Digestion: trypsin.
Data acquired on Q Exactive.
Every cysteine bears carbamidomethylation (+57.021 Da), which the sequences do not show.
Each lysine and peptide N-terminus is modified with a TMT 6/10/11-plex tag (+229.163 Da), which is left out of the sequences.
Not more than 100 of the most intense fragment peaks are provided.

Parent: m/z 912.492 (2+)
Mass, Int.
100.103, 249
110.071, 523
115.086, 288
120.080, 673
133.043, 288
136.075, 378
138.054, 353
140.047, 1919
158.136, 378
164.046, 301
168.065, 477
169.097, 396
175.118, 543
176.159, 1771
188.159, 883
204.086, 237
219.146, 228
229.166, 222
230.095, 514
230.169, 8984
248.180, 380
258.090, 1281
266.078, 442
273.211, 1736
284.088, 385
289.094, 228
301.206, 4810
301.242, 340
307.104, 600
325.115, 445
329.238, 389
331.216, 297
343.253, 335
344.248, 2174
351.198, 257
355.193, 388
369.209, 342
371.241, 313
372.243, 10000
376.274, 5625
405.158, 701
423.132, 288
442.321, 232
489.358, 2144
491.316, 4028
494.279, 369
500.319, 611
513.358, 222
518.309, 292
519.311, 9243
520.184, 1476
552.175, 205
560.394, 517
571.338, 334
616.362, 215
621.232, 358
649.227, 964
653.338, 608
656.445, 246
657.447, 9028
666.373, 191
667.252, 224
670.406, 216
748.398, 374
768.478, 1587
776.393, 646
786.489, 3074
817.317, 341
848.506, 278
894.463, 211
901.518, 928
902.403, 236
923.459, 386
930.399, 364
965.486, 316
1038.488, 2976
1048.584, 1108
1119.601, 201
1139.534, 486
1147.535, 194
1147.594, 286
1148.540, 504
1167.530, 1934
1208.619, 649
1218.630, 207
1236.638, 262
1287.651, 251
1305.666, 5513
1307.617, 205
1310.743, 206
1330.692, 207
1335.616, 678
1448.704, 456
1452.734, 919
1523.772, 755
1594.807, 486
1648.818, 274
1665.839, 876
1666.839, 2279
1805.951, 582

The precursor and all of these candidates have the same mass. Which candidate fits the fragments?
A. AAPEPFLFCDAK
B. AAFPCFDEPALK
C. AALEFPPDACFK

Answer: B, AAFPCFDEPALK. b and y ions matched to peaks: 6 for A, 22 for B and 6 for C.

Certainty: 99%
Interpreted peaks:
376.274 → y1
489.358 → y2
560.394 → y3
657.447 → y4
786.489 → y5
901.518 → y6
1048.584 → y7
1208.619 → y8
1305.666 → y9
653.338 → y9²⁺
1452.734 → y10
1523.772 → y11
301.206 → b1
372.243 → b2
519.311 → b3
616.362 → b4
776.393 → b5
923.459 → b6
1038.488 → b7
1167.530 → b8
1335.616 → b10
1448.704 → b11
768.478 → y5-H2O
1287.651 → y9-H2O
273.211 → a1
344.248 → a2
491.316 → a3
748.398 → a5
1139.534 → a8
1307.617 → a10
169.097 → PA internal
230.095 → PC-CO internal
258.090 → PC internal
405.158 → FPC internal
423.132 → CFD internal
520.184 → PCFD internal
552.175 → CFDE internal
649.227 → PCFDE internal
120.080 → F immonium
133.043 → C(cam) immonium
230.169 → cleaved tag